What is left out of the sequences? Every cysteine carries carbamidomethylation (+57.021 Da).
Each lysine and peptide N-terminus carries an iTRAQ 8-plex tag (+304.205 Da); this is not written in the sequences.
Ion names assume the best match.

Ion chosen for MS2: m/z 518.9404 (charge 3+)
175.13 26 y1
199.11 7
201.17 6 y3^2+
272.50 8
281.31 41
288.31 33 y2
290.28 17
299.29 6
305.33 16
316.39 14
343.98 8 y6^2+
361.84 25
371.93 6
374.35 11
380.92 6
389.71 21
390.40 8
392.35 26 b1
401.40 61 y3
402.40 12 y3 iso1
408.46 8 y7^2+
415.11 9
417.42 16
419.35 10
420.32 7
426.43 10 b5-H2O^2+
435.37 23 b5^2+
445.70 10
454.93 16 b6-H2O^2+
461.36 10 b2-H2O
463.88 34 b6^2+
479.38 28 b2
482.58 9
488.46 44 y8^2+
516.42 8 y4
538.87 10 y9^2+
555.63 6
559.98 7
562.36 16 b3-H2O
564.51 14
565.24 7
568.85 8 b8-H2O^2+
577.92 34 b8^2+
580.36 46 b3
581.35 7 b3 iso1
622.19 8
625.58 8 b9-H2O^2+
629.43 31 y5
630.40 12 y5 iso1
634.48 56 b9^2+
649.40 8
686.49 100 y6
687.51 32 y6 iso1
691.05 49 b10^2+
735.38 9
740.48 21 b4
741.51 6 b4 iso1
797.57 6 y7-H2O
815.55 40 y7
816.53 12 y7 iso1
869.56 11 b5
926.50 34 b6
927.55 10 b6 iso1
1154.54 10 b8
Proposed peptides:
#1 SSTCEGLDLLR (prob. 99%)
Modified residues: only the fixed ones | Theoretical neutral mass: 1553.8026 Da | Precursor error: -2.1 ppm | Cleavages seen: 10 of 10 | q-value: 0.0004

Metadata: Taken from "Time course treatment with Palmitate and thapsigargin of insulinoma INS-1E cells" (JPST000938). The sample was obtained from Rattus rattus. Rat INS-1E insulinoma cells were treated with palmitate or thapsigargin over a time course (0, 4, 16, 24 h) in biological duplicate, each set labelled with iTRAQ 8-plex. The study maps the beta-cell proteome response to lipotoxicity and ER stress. Proteins were cut into peptides with trypsin. MS instrument: LTQ Orbitrap Velos | fragmentation: CID. Expect fragment mass errors of up to 0.5 m/z.